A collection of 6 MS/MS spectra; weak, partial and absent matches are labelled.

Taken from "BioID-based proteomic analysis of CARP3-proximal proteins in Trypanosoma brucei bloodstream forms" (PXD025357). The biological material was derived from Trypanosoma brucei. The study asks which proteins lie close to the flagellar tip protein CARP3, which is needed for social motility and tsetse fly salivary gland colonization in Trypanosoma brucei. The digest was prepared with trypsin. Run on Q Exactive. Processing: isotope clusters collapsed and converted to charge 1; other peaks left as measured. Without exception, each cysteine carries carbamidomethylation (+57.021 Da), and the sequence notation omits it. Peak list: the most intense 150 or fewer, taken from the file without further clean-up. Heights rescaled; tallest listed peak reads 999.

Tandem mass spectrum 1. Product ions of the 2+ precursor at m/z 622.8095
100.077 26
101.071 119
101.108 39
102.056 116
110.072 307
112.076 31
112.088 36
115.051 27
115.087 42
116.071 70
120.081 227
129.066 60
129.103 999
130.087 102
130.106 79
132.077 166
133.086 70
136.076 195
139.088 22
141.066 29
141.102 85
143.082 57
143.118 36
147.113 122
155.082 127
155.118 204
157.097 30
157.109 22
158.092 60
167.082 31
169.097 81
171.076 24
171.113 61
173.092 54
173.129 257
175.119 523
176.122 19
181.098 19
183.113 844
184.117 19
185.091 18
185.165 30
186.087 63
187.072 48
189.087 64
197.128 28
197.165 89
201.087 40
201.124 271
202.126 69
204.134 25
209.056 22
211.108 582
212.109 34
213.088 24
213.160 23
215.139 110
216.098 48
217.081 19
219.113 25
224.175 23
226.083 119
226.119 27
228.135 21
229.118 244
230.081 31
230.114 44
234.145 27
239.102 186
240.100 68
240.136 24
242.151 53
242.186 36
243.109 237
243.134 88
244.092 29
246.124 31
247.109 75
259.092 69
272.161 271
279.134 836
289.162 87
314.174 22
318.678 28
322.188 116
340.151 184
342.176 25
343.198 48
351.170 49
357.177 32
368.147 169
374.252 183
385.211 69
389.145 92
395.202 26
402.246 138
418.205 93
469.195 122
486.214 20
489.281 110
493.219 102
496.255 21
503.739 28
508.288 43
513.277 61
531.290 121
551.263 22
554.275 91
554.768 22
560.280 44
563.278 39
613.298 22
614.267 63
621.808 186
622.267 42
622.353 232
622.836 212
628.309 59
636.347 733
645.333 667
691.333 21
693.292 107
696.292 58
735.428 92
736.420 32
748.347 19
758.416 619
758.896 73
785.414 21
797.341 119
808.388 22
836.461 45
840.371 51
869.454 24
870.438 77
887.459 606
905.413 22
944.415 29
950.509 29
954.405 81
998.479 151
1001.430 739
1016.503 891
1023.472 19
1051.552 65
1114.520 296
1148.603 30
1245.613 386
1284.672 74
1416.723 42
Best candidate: KLGFTYDNER via the M+2 peak (moderate, 70%)
Fragment assignments:
m/z 101.11: a1+
m/z 102.06: Imm-E
m/z 112.09: Imm-R-NH3
m/z 120.08: Imm-F
m/z 136.08: Imm-Y
m/z 157.11: y1-H2O+
m/z 158.09: y1-NH3+
m/z 175.12: y1+
m/z 176.12: y1+ isotope
m/z 224.18: b2-H2O+
m/z 242.19: b2+
m/z 418.21: y3+
m/z 613.30: precursor-NH3++
m/z 621.81: precursor++
m/z 696.29: y5+
m/z 797.34: y6+
m/z 808.39: b7-NH3+
m/z 944.42: y7+
m/z 1001.43: y8+
m/z 1114.52: y9+

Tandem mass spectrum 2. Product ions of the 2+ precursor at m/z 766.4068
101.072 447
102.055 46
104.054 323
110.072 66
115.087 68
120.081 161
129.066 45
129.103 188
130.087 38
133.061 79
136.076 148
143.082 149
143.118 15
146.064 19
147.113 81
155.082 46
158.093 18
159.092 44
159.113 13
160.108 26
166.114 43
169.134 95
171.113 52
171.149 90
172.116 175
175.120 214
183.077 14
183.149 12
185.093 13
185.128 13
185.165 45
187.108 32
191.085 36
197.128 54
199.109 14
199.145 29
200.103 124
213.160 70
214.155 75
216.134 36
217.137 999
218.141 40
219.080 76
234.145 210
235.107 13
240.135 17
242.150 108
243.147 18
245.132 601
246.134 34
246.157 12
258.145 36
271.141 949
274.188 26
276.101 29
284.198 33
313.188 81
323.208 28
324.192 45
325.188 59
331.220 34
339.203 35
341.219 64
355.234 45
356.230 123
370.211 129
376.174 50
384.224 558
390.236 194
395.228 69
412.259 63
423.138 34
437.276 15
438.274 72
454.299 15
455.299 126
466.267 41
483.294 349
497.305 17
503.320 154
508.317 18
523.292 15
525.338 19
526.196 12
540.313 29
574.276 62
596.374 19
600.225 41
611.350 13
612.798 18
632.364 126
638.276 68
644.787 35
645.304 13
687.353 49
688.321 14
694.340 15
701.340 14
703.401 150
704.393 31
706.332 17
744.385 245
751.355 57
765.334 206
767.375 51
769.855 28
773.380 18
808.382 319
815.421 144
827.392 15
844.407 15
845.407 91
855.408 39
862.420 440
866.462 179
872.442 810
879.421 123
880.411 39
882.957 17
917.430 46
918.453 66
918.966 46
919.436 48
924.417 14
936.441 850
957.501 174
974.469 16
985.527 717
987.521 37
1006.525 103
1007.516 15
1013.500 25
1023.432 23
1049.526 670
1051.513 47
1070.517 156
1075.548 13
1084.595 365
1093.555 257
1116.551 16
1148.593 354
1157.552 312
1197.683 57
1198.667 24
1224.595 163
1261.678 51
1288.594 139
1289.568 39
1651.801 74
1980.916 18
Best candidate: AAQIVIGAGINM[Oxidation]AMR (weak, 55%); alternatively AAQIVIGAGINMAM[Oxidation]R (weak, 45%)
Protein: Bifunctional ligase/repressor BirA (birA, P06709); Taxon: Escherichia coli
Fragment assignments (top candidate):
m/z 101.07: Imm-Q
m/z 104.05: Imm-M
m/z 115.09: a2+
m/z 143.08: b2+
m/z 158.09: y1-NH3+
m/z 175.12: y1+
m/z 242.15: int IGA
m/z 243.15: a3+
m/z 271.14: b3+
m/z 313.19: int AQI
m/z 341.22: int QIV
m/z 356.23: a4+
m/z 384.22: b4+
m/z 412.26: int AQIV
m/z 455.30: a5+
m/z 466.27: b5-NH3+
m/z 483.29: b5+
m/z 574.28: y5-CH4SO+
m/z 596.37: b6+
m/z 638.28: y5+
m/z 744.39: y7-CH4SO+
m/z 751.36: y6+
m/z 808.38: y7+
m/z 815.42: y8-CH4SO+
m/z 872.44: y9-CH4SO+
m/z 879.42: y8+
m/z 936.44: y9+
m/z 985.53: y10-CH4SO+
m/z 1049.53: y10+
m/z 1084.60: y11-CH4SO+
m/z 1148.59: y11+
m/z 1197.68: y12-CH4SO+
m/z 1261.68: y12+

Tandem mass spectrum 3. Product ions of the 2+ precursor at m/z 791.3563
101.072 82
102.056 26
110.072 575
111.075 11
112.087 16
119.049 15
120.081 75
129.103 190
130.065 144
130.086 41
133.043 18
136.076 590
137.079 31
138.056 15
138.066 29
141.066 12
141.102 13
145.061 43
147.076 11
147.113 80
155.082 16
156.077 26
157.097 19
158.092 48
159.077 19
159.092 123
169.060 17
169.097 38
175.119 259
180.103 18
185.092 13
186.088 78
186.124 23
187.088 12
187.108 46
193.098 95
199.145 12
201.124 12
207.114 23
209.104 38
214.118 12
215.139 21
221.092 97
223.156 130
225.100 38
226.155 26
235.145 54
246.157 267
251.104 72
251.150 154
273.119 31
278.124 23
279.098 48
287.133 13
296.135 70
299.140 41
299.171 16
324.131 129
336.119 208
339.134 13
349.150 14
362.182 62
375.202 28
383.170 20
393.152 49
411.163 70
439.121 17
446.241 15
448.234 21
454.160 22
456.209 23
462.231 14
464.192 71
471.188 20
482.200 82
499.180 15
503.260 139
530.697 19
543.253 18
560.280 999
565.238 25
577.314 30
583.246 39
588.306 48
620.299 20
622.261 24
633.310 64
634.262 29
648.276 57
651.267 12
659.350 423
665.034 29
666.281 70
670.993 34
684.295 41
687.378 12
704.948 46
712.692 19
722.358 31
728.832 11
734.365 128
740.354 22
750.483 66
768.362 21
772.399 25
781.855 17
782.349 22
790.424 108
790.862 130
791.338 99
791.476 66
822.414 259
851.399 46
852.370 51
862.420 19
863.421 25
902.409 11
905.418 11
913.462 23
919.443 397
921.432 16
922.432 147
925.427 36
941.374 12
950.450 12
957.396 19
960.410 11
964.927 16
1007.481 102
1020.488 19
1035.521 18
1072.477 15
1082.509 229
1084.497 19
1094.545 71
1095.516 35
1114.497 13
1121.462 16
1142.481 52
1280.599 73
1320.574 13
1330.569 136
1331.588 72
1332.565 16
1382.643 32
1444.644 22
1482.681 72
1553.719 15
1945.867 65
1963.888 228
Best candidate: unknown

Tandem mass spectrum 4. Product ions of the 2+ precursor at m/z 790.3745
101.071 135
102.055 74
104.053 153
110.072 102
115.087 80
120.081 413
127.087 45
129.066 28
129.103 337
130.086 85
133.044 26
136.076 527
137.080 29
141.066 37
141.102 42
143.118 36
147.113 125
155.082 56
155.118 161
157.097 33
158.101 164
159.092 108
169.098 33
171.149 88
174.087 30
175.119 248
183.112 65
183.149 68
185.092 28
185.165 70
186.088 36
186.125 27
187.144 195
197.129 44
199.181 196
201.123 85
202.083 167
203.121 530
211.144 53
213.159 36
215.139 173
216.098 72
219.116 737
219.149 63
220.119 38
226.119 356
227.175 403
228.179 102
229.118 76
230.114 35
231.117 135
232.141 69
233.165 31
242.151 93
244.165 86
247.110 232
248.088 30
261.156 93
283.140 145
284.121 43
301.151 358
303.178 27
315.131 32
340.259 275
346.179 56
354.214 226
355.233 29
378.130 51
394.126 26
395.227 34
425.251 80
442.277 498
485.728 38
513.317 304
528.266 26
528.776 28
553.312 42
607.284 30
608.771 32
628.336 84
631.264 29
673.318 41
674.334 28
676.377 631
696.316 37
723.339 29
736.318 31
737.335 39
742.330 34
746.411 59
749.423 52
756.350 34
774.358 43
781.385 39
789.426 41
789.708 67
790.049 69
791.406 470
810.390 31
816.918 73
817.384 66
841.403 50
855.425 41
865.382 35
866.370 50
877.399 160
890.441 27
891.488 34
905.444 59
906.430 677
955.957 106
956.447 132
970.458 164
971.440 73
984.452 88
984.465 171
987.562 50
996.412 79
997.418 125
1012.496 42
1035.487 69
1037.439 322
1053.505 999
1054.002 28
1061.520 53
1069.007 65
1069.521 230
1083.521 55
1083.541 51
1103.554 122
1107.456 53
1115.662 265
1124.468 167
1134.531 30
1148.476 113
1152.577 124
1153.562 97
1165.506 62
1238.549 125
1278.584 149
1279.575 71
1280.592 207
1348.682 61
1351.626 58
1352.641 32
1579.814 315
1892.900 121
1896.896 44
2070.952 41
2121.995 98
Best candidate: NSVLQCGFDYTFK via the M+1 peak (strong, 85%)
Molecular formula: C71H103N17O22S; Bonds covered: 8 of 12; Protein: AMP deaminase (Tb09.211.1320, Q38E23); Taxon: Trypanosoma brucei
Fragment assignments:
m/z 101.07: Imm-Q
m/z 120.08: Imm-F
m/z 129.10: y1-H2O+
m/z 130.09: y1-NH3+
m/z 133.04: Imm-C(cam)
m/z 136.08: Imm-Y
m/z 137.08: Imm-Y isotope
m/z 147.11: y1+
m/z 174.09: a2+
m/z 202.08: b2+
m/z 283.14: b3-H2O+
m/z 284.12: b3-NH3+
m/z 301.15: b3+
m/z 395.23: y3+
m/z 673.32: y5+
m/z 877.40: y7+
m/z 1037.44: y8+
m/z 1148.48: y9-NH3+
m/z 1165.51: y9+
m/z 1278.58: y10+

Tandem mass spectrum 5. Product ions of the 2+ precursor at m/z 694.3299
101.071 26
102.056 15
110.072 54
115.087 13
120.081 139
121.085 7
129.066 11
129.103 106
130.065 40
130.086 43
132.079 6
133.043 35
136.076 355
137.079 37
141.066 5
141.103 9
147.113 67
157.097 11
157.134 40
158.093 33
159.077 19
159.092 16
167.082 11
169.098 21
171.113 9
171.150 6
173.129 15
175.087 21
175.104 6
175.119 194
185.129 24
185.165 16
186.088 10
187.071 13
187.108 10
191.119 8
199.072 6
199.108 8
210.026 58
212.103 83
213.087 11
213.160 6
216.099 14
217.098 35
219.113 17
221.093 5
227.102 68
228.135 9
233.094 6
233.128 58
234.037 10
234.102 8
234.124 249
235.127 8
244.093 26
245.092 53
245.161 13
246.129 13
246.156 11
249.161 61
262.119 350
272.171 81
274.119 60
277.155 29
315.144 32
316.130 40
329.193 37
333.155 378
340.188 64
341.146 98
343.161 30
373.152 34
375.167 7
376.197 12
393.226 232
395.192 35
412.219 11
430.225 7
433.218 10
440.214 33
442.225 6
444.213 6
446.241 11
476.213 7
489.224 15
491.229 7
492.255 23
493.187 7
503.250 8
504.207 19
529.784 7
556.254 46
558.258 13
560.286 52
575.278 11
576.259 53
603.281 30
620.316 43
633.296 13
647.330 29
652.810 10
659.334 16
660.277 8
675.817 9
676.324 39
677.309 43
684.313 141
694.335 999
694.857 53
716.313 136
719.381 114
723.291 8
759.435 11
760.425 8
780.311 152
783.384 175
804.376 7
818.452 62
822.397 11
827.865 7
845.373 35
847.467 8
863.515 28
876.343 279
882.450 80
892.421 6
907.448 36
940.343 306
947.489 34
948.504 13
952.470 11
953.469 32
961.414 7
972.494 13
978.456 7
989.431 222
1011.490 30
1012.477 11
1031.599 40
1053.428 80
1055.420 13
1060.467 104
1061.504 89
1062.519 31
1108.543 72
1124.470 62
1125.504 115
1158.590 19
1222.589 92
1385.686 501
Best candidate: YPNEVVQYM[Oxidation]AR via the M+2 peak (moderate, 80%)
Fragment assignments:
m/z 101.07: Imm-Q
m/z 102.06: Imm-E
m/z 136.08: Imm-Y
m/z 137.08: Imm-Y isotope
m/z 158.09: y1-NH3+
m/z 175.12: y1+
m/z 233.13: a2+
m/z 246.16: y2+
m/z 329.19: y3-CH4SO+
m/z 375.17: b3+
m/z 433.22: y7-NH3++
m/z 476.21: a4+
m/z 492.26: y4-CH4SO+
m/z 504.21: b4+
m/z 556.25: y4+
m/z 575.28: a5+
m/z 603.28: b5+
m/z 620.32: y5-CH4SO+
m/z 684.31: y5+
m/z 719.38: y6-CH4SO+
m/z 783.38: y6+
m/z 818.45: y7-CH4SO+
m/z 882.45: y7+
m/z 947.49: y8-CH4SO+
m/z 1011.49: y8+
m/z 1158.59: y10-CH4SO+
m/z 1222.59: y10+

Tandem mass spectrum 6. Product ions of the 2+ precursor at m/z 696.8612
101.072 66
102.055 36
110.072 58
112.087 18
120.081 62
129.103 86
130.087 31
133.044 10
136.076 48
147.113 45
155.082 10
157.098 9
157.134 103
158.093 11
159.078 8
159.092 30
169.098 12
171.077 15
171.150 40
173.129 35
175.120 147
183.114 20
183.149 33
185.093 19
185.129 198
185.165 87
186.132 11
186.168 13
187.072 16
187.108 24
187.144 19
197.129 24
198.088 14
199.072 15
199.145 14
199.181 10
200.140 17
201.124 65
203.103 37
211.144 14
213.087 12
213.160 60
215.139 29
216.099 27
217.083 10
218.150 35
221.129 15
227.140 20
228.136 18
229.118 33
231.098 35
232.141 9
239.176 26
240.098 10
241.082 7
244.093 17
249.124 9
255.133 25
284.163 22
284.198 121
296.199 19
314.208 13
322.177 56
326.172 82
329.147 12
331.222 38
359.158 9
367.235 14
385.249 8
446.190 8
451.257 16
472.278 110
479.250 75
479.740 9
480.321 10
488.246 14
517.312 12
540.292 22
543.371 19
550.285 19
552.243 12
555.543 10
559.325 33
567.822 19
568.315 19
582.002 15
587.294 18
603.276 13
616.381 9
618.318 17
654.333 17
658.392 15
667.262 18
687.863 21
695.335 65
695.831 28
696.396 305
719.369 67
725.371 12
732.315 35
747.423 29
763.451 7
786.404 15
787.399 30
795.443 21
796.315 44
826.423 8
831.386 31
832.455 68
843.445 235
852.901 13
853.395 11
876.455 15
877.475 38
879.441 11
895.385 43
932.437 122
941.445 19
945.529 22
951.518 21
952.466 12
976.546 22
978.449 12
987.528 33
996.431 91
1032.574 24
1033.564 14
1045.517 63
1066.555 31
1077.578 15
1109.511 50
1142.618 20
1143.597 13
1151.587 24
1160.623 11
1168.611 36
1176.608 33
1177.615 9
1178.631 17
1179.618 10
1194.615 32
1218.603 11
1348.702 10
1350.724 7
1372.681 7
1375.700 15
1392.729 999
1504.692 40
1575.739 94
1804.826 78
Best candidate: TEQSLLTSQLDR via the M+2 peak (moderate, 80%)
Fragment assignments:
m/z 101.07: Imm-Q
m/z 102.06: Imm-E
m/z 112.09: Imm-R-NH3
m/z 158.09: y1-NH3+
m/z 175.12: y1+
m/z 203.10: a2+
m/z 213.09: b2-H2O+
m/z 231.10: b2+
m/z 359.16: b3+
m/z 446.19: b4+
m/z 618.32: y5+
m/z 719.37: y6+
m/z 832.46: y7+
m/z 945.53: y8+
m/z 1032.57: y9+
m/z 1142.62: y10-H2O+
m/z 1143.60: y10-NH3+
m/z 1160.62: y10+
Probably co-isolated: ALVITVEDETM[Oxidation]R [z=2] - b2+ 185.13, b3+ 284.20, y4+ 552.24, y6+ 796.32, y7+ 895.39, y8+ 996.43, y9+ 1109.51